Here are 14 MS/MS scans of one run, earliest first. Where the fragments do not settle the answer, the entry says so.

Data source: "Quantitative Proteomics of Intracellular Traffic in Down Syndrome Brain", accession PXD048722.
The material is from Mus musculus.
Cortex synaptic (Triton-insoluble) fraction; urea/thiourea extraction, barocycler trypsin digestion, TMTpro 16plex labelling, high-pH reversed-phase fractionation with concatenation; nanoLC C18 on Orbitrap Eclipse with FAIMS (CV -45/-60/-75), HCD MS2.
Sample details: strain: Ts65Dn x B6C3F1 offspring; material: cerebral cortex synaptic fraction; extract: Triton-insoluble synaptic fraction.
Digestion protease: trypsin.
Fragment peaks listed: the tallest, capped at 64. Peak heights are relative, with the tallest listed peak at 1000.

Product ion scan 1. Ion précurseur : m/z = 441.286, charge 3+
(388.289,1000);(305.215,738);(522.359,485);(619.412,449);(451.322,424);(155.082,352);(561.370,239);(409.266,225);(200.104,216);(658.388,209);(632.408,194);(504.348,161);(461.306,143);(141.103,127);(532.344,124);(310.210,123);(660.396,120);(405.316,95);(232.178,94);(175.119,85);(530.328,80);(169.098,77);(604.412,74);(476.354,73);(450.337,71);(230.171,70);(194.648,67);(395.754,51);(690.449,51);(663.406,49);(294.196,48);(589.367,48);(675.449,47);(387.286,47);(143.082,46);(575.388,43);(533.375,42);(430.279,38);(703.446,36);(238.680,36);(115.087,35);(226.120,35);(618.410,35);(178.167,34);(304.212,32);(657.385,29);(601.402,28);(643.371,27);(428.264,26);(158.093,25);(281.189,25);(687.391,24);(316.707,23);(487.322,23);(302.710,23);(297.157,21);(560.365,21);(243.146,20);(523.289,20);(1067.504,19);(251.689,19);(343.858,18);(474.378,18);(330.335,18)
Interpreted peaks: 200.104 (b3); 305.215 (whole tag); 310.210 (y3^2+); 316.707 (b4^2+); 451.322 (y1); 504.348 (y2-H2O); 522.359 (y2); 561.370 (int GAK(+304.21)); 575.388 (int AK(+304.21)A); 601.402 (y3-H2O); 604.412 (a4); 619.412 (y3); 632.408 (b4); 675.449 (a5); 690.449 (y4); 703.446 (b5)
Peptide: AGAK(+304.21)APAK(+304.21) - secure
Monoisotopic mass: 1320.8375 Da | Backbone bonds with an ion: 5 of 7 | Order not shown by the fragments: A1-A3

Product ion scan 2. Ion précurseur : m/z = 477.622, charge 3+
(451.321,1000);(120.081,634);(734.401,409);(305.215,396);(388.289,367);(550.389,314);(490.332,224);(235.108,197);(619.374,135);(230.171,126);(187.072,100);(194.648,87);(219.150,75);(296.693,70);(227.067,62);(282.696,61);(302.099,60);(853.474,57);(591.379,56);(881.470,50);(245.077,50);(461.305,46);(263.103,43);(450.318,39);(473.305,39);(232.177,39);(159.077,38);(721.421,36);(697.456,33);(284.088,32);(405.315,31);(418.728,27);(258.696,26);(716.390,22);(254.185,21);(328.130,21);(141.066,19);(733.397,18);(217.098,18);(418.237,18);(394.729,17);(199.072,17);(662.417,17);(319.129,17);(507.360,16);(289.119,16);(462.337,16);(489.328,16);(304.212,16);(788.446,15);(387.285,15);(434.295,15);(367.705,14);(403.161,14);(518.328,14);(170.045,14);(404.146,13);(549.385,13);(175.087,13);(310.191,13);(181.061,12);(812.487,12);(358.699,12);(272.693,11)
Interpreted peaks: 120.081 (imm F); 159.077 (int GE-CO); 187.072 (int GE); 227.067 (int ED-H2O); 235.108 (int DF-CO); 245.077 (int ED); 263.103 (int DF); 284.088 (int GED-H2O); 302.099 (int GED); 305.215 (whole tag); 310.191 (b3^2+); 358.699 (b4-H2O^2+); 367.705 (b4^2+); 405.315 (a1); 434.295 (y1-NH3); 451.321 (y1); 462.337 (a2); 473.305 (b2-NH3); 490.332 (b2); 550.389 (y2); 591.379 (a3); 619.374 (b3); 697.456 (y3); 716.390 (b4-H2O); 734.401 (b4); 812.487 (y4); 853.474 (a5); 881.470 (b5)
Peptide: K(+304.21)GEDFVK(+304.21) - favoured; or (+304.21)-KGEDFVK(+304.21) - outside chance

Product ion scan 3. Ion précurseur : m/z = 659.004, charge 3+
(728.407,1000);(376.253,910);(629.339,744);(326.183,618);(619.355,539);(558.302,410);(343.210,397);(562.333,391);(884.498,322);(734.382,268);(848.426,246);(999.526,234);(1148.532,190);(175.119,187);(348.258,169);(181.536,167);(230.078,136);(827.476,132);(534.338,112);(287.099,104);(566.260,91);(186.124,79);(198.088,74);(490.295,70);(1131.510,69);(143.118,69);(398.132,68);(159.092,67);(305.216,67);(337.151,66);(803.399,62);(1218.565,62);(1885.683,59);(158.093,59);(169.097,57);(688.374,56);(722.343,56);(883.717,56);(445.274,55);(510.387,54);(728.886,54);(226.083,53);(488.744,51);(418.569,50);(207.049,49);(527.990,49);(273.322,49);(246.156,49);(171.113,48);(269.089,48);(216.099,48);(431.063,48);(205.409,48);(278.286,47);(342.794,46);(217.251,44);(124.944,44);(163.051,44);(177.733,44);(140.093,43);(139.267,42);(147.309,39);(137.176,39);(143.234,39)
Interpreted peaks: 143.118 (int VA-CO); 158.093 (y1-NH3); 159.092 (imm W); 169.097 (int PA); 171.113 (int VA); 175.119 (y1); 198.088 (int SQ-H2O); 216.099 (int SQ); 230.078 (int N(+0.98)N); 246.156 (y2); 287.099 (int GN(+0.98)N); 305.216 (whole tag); 326.183 (y3-NH3); 343.210 (y3); 348.258 (a1); 376.253 (b1); 534.338 (a2); 558.302 (y5); 562.333 (b2); 619.355 (b3); 629.339 (y6); 728.407 (y7); 734.382 (b4); 827.476 (y8); 848.426 (b5); 884.498 (y9); 999.526 (y10); 1131.510 (b8-NH3); 1148.532 (b8)
Peptide: (+304.21)-AWGN(+0.98)NQDGVVASQPAR - secure
Monoisotopic mass: 1973.9880 Da | Backbone bonds with an ion: 14 of 15 | Protein: Synaptosomal-associated protein 25 (Snap25, P60879) | Order not shown by the fragments: S12-Q13

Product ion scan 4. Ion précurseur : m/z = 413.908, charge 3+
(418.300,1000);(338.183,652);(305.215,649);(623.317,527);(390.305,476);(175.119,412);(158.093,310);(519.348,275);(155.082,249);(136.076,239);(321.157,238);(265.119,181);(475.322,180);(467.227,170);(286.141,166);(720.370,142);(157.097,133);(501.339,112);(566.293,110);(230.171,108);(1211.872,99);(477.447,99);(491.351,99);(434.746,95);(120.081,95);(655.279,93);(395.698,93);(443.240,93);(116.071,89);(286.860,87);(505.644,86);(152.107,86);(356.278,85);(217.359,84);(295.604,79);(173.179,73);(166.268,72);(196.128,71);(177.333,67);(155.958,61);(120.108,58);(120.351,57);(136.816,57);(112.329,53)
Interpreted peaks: 136.076 (imm Y); 155.082 (int PG); 157.097 (int GV); 158.093 (y1-NH3); 175.119 (y1); 286.141 (int GVE); 305.215 (whole tag); 321.157 (y2-NH3); 338.183 (y2); 390.305 (a1); 418.300 (b1); 467.227 (y3); 491.351 (a2); 501.339 (b2-H2O); 519.348 (b2); 566.293 (y4); 623.317 (y5); 720.370 (y6)
Peptide: (+304.21)-LTPGVEYR at M+1 - secure
Monoisotopic mass: 1237.6991 Da | Backbone bonds with an ion: 7 of 7 | Protein: Tenascin (Tnc, Q80YX1) | Order not shown by the fragments: none

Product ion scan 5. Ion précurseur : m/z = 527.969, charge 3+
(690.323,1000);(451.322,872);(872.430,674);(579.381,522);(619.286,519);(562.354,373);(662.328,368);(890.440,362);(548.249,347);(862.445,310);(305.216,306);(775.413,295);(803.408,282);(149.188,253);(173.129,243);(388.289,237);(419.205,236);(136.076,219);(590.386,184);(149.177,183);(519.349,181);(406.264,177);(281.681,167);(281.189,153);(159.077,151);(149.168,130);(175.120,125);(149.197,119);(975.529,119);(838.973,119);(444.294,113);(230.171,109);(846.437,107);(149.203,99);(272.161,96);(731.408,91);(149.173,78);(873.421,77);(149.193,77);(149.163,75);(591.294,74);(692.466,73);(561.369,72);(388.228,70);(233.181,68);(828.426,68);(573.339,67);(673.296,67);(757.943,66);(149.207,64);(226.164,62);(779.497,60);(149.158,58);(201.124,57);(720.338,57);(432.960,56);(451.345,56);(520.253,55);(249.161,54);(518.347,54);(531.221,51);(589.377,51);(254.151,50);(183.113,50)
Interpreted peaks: 173.129 (int LS-CO); 183.113 (int LS-H2O); 201.124 (int LS); 226.164 (y1^2+); 254.151 (int ALS-H2O); 272.161 (int ALS); 281.681 (y2-NH3^2+); 305.216 (whole tag); 419.205 (b3); 451.322 (y1); 520.253 (a4); 531.221 (b4-NH3); 548.249 (b4); 561.369 (y2-H2O); 562.354 (y2-NH3); 579.381 (y2); 591.294 (a5); 619.286 (b5); 662.328 (a6); 673.296 (b6-NH3); 690.323 (b6); 692.466 (y3); 775.413 (a7); 779.497 (y4); 803.408 (b7); 862.445 (a8); 872.430 (b8-H2O); 873.421 (b8-NH3); 890.440 (b8)
Peptide: RFDEAALSIQK(+304.21) - secure
Monoisotopic mass: 1580.8847 Da | Backbone bonds with an ion: 8 of 10 | Protein: Gamma-soluble NSF attachment protein (Napg, Q9CWZ7) | Order not shown by the fragments: R1-D3

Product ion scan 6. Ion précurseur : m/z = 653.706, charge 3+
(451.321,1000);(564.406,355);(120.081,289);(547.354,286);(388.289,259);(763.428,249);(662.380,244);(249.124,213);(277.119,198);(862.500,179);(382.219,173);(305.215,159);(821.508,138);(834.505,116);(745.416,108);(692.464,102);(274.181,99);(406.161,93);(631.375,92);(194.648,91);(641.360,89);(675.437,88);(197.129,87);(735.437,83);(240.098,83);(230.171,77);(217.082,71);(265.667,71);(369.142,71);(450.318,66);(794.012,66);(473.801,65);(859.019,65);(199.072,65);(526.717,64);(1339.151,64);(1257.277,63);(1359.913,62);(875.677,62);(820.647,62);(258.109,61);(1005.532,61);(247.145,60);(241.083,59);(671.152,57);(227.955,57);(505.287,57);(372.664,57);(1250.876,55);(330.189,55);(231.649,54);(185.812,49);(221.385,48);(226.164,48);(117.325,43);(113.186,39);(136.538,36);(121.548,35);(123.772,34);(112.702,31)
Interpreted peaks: 120.081 (imm F); 199.072 (int DT-H2O); 217.082 (int DT); 226.164 (y1^2+); 240.098 (int EQ-H2O); 247.145 (int VF); 249.124 (int FE-CO); 258.109 (int EQ); 265.667 (b2-NH3^2+); 274.181 (b2^2+); 277.119 (int FE); 305.215 (whole tag); 382.219 (b4^2+); 406.161 (int FEE); 451.321 (y1); 505.287 (b6^2+); 547.354 (b2); 564.406 (y2); 662.380 (b3); 675.437 (y3-NH3); 692.464 (y3); 735.437 (a4); 745.416 (b4-H2O); 763.428 (b4); 821.508 (y4); 834.505 (a5); 862.500 (b5)
Peptide: NK(+304.21)DTVFEEQIK(+304.21) - secure
Monoisotopic mass: 1958.0970 Da | Backbone bonds with an ion: 9 of 10 | Protein: Unconventional myosin-Va (Myo5a, Q99104) | Order not shown by the fragments: N1-K2

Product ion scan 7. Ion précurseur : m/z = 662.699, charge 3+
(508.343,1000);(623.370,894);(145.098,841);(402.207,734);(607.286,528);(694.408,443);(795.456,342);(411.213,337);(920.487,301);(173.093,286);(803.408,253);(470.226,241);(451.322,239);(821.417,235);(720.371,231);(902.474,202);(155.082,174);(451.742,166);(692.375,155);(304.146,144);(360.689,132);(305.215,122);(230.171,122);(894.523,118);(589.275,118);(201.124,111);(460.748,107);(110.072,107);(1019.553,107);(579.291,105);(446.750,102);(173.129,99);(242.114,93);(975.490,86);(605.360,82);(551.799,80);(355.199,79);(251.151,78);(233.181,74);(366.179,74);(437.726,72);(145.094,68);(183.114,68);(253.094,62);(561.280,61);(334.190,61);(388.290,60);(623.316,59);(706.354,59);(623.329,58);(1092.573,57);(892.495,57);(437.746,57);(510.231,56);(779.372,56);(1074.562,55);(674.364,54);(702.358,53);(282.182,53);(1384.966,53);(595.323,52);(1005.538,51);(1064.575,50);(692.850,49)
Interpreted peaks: 110.072 (imm H); 145.098 (a2); 155.082 (b2-H2O); 173.093 (b2); 173.129 (int SL-CO); 183.114 (int SL-H2O); 201.124 (int SL); 242.114 (int PGS); 251.151 (int HI); 253.094 (int DH); 305.215 (whole tag); 355.199 (int PGSL); 366.179 (int LDH); 437.726 (b9-H2O^2+); 451.322 (y1); 470.226 (int PGSLD); 508.343 (y2); 605.360 (y3-H2O); 607.286 (int PGSLDH); 623.370 (y3); 694.408 (y4); 779.372 (b8); 795.456 (y5); 894.523 (y6); 975.490 (b10-H2O); 1064.575 (a11); 1074.562 (b11-H2O); 1092.573 (b11)
Peptide: TAPGSLDHITVVTADGK(+304.21) - secure
Monoisotopic mass: 1985.0754 Da | Backbone bonds with an ion: 8 of 16 | Protein: Ribosome-recycling factor, mitochondrial (Mrrf, Q9D6S7) | Order not shown by the fragments: T1-A2, P3-H8, I9-V11

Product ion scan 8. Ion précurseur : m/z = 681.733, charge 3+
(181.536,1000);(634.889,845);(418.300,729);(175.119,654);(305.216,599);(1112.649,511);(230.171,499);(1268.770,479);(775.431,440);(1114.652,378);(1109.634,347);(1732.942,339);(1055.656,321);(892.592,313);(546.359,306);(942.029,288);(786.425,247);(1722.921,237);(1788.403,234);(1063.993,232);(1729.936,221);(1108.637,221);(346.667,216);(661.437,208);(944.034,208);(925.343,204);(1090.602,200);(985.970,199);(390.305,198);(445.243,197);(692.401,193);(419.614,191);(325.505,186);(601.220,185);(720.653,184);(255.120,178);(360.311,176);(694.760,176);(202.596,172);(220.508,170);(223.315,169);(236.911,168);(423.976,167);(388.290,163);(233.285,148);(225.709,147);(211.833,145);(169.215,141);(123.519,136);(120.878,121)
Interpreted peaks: 175.119 (y1); 305.216 (whole tag); 390.305 (a1); 418.300 (b1); 546.359 (b2); 634.889 (y8^2+); 661.437 (y3-NH3); 692.401 (y9^2+); 775.431 (b4); 892.592 (y5); 1055.656 (y6); 1268.770 (y8)
Peptide: (+304.21)-LQNN(+0.98)NVYTIAK(+304.21)R - probable
Monoisotopic mass: 2042.1770 Da | Backbone bonds with an ion: 7 of 11 | Protein: AP-2 complex subunit beta (Ap2b1, Q9DBG3) | Order not shown by the fragments: N5-V6, T8-K11

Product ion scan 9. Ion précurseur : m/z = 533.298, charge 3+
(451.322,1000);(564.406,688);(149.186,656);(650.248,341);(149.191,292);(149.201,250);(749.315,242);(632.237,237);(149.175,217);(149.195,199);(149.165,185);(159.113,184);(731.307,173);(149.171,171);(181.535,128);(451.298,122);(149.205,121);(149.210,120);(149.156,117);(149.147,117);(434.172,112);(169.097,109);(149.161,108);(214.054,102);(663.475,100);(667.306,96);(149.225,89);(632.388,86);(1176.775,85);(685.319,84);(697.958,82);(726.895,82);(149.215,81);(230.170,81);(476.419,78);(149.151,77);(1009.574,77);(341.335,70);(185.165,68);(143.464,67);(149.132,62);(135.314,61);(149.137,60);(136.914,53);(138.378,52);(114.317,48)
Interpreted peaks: 434.172 (b4); 451.322 (y1); 564.406 (y2); 632.237 (b6-H2O); 650.248 (b6); 663.475 (y3); 685.319 (b7-CH4SO); 731.307 (b7-H2O); 749.315 (b7)
Peptide: TM(+15.99)QGSEVVSVLK(+304.21) - secure
Monoisotopic mass: 1596.8717 Da | Backbone bonds with an ion: 6 of 11 | Protein: Programmed cell death 6-interacting protein (Pdcd6ip, Q9WU78) | Order not shown by the fragments: T1-G4, S5-E6, V8-S9

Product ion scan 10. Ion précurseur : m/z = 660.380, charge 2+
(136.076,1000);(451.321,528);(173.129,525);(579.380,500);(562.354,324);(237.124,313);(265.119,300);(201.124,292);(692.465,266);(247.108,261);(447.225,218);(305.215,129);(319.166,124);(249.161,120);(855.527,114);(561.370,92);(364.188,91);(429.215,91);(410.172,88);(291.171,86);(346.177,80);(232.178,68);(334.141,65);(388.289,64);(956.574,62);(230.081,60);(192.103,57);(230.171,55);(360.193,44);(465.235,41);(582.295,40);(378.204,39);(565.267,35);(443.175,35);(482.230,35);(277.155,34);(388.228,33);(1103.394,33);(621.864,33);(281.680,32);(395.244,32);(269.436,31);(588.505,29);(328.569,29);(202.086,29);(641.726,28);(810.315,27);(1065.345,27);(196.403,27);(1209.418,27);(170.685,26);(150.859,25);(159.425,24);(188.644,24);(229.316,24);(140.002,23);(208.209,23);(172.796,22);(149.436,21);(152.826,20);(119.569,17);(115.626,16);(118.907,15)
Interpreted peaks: 136.076 (imm Y); 173.129 (a2); 201.124 (b2); 237.124 (int YT-CO); 247.108 (int YT-H2O); 249.161 (int LY-CO); 265.119 (int YT); 277.155 (int LY); 305.215 (whole tag); 346.177 (b3-H2O); 360.193 (int LYT-H2O); 364.188 (b3); 378.204 (int LYT); 447.225 (b4-H2O); 451.321 (y1); 465.235 (b4); 561.370 (y2-H2O); 562.354 (y2-NH3); 579.380 (y2); 692.465 (y3); 855.527 (y4); 956.574 (y5)
Peptide: SLYTYIQK(+304.21) - secure
Monoisotopic mass: 1318.7457 Da | Backbone bonds with an ion: 6 of 7 | Protein: Receptor-type tyrosine-protein phosphatase S (Ptprs, B0V2N1) | Order not shown by the fragments: S1-L2

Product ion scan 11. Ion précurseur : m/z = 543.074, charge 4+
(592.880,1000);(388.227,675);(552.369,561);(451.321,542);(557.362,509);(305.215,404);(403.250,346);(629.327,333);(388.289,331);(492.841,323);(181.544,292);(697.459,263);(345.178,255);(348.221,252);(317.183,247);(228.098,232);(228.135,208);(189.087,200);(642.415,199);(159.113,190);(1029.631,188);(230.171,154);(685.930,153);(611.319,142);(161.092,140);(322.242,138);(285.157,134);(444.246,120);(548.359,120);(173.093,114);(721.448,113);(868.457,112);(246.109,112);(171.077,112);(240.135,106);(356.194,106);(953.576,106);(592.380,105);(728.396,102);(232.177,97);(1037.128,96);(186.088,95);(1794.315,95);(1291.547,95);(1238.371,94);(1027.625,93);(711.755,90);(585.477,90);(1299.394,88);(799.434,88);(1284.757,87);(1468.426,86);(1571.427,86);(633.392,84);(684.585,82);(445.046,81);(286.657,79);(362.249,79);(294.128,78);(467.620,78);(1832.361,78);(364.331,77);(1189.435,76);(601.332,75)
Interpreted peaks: 161.092 (a2); 171.077 (b2-H2O); 186.088 (int QG); 189.087 (b2); 228.098 (b3-H2O); 228.135 (int VQ); 246.109 (b3); 285.157 (int VQG); 305.215 (whole tag); 317.183 (a4); 345.178 (b4); 356.194 (int QGVA); 444.246 (b5); 451.321 (y1); 492.841 (y3^2+); 548.359 (y4-H2O^2+); 552.369 (y2); 557.362 (y4^2+); 592.880 (y5^2+); 601.332 (a7); 611.319 (b7-H2O); 629.327 (b7); 633.392 (int AEK(+304.21)); 642.415 (y6^2+); 685.930 (y7^2+); 721.448 (y8^2+); 728.396 (b8); 799.434 (b9); 868.457 (b10-H2O)
Peptide: TSGVVQGVASVAEK(+304.21)TK(+304.21) - secure
Monoisotopic mass: 2168.2662 Da | Backbone bonds with an ion: 13 of 15 | Protein: Beta-synuclein (Sncb, Q91ZZ3) | Order not shown by the fragments: T1-S2, Q6-G7

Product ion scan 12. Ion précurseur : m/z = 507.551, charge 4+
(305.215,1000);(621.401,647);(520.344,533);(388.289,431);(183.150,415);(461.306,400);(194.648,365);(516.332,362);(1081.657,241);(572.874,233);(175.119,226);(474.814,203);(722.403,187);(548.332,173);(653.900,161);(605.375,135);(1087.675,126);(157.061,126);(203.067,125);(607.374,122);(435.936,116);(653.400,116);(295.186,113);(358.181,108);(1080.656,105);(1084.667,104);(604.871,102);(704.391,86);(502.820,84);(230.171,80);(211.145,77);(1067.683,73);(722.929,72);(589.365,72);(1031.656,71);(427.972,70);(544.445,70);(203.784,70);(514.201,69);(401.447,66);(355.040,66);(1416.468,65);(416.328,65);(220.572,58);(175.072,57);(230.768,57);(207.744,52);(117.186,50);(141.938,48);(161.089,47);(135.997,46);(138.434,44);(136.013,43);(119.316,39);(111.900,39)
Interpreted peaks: 175.119 (y1); 295.186 (b3-H2O^2+); 305.215 (whole tag); 358.181 (int PIM(+15.99)); 435.936 (y8^3+); 474.814 (y5^2+); 516.332 (y6-CH4SO^2+); 520.344 (b2); 548.332 (y6^2+); 572.874 (y7-CH4SO^2+); 589.365 (b3-H2O); 604.871 (y7^2+); 605.375 (y7^2+ M+1); 607.374 (b3); 621.401 (y8-CH4SO^2+); 653.400 (y8^2+); 653.900 (y8^2+ M+1); 704.391 (b4-H2O); 722.403 (b4); 1031.656 (y6-CH4SO)
Peptide: SK(+304.21)SDPIM(+15.99)LLK(+304.21)DR - secure
Monoisotopic mass: 2026.1742 Da | Backbone bonds with an ion: 7 of 11 | Protein: Pyruvate dehydrogenase E1 component subunit alpha, somatic form, mitochondrial (Pdha1, P35486) | Order not shown by the fragments: S1-K2, L8-D11

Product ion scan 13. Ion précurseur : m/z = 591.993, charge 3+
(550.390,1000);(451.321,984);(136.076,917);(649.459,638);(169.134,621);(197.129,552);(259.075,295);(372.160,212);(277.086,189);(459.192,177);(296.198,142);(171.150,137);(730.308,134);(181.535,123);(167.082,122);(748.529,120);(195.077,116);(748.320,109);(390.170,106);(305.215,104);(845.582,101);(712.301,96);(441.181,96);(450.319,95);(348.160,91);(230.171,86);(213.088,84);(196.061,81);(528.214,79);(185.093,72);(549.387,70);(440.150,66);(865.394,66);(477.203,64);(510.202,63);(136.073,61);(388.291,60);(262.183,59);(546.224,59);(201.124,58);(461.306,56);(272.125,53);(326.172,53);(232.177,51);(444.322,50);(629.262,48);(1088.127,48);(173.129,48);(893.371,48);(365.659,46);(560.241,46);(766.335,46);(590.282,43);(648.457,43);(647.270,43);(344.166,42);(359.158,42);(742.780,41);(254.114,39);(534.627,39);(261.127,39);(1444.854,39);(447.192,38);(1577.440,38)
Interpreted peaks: 136.076 (imm Y); 169.134 (int PV-CO); 173.129 (int LS-CO); 197.129 (int PV); 201.124 (int LS); 213.088 (b2-CH4SO); 259.075 (b2-H2O); 261.127 (int M(+15.99)L); 277.086 (b2); 296.198 (int PVV); 305.215 (whole tag); 326.172 (b3-CH4SO); 348.160 (int M(+15.99)LS); 372.160 (b3-H2O); 390.170 (b3); 451.321 (y1); 459.192 (b4-H2O); 477.203 (b4); 546.224 (b5-H2O); 550.390 (y2); 647.270 (b6-H2O); 649.459 (y3); 748.320 (b7-H2O); 748.529 (y4); 766.335 (b7); 845.582 (y5); 865.394 (b8-CH4SO)
Peptide: EM(+15.99)LSSTTYPVVVK(+304.21) - secure
Monoisotopic mass: 1772.9555 Da | Backbone bonds with an ion: 9 of 12 | Protein: Synapsin-1 (Syn1, O88935) | Order not shown by the fragments: E1-M2, S5-T7

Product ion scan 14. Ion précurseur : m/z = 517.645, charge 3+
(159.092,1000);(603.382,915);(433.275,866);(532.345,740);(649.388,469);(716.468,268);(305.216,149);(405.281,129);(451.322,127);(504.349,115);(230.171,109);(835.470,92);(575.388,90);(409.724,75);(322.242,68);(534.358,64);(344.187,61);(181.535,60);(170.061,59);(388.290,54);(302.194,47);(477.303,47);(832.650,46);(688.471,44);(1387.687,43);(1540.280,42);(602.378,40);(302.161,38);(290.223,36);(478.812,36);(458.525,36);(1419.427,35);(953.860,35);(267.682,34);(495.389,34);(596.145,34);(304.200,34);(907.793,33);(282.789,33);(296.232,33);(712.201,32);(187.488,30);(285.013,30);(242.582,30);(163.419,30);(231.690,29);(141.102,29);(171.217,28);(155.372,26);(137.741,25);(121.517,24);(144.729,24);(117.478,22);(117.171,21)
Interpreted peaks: 159.092 (imm W); 267.682 (y2^2+); 305.216 (whole tag); 405.281 (a1); 409.724 (y4-NH3^2+); 433.275 (b1); 451.322 (y1); 504.349 (a2); 532.345 (b2); 534.358 (y2); 575.388 (a3); 603.382 (b3); 649.388 (y3); 688.471 (a4); 716.468 (b4); 835.470 (y4)
Peptide: (+304.21)-QVALWDT(-18.01)K(+304.21) - probable
Monoisotopic mass: 1549.9114 Da | Backbone bonds with an ion: 7 of 7 | Protein: Coronin-1A (Coro1a, O89053) | Order not shown by the fragments: none